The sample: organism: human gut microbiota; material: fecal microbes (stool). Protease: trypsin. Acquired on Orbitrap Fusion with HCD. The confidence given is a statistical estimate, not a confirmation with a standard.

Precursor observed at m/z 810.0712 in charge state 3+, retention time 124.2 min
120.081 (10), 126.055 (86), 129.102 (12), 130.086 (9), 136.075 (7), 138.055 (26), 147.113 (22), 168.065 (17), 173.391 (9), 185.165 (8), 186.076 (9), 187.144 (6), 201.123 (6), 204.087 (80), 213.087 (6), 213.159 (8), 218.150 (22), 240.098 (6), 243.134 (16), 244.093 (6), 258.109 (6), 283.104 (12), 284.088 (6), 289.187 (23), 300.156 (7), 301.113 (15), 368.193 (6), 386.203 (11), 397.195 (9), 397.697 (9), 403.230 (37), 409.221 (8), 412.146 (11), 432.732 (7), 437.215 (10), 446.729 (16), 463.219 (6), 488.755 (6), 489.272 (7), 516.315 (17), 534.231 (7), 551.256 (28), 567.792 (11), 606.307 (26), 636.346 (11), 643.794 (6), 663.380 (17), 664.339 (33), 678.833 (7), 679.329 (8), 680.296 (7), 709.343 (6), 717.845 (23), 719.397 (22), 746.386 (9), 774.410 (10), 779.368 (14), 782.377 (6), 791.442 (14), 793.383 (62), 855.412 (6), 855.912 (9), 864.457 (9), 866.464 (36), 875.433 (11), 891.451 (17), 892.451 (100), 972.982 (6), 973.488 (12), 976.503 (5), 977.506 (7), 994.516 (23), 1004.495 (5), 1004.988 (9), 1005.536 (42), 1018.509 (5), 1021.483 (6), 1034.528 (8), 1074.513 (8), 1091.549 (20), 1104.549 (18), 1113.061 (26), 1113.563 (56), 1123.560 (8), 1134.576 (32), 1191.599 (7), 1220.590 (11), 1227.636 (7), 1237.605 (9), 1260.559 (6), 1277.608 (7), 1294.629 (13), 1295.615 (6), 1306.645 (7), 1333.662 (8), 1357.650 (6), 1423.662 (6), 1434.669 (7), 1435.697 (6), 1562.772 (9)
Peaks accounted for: 120.081 immonium F, 129.102 y1-18, 130.086 y1-17, 147.113 y1, 185.165 int. VL-28, 201.123 y2-17, 213.159 int. VL, 218.150 y2, 240.098 int. EQ-18, 243.134 int. IE, 244.093 int. NE, 258.109 int. EQ, 283.104 int. EGN-18, 289.187 y3, 300.156 b3, 301.113 int. EGN, 397.195 b7^2, 409.221 a4, 437.215 b4, 446.729 b8^2, 534.231 b5-17, 551.256 b5, 567.792 b10^2, 606.307 y4, 636.346 a6, 664.339 b6, 717.845 b13^2, 719.397 y5, 793.383 b7, 855.412 b15^2, 855.912 b15^2 M+1, 864.457 a8, 866.464 y6, 875.433 b8-17, 892.451 b8, 994.516 y7, 1005.536 b9, 1123.560 y8, 1134.576 b10, 1191.599 b11, 1220.590 y9-17, 1237.605 y9, 1277.608 y10-17, 1294.629 y10, 1423.662 y11, 1434.669 b13
Proposed peptide: LGEHNIEVLEGNEQFIN(hexnac)AAK
Est. probability: 55%
Alternatives: other, 45%
Observed mass: 2427.192 Da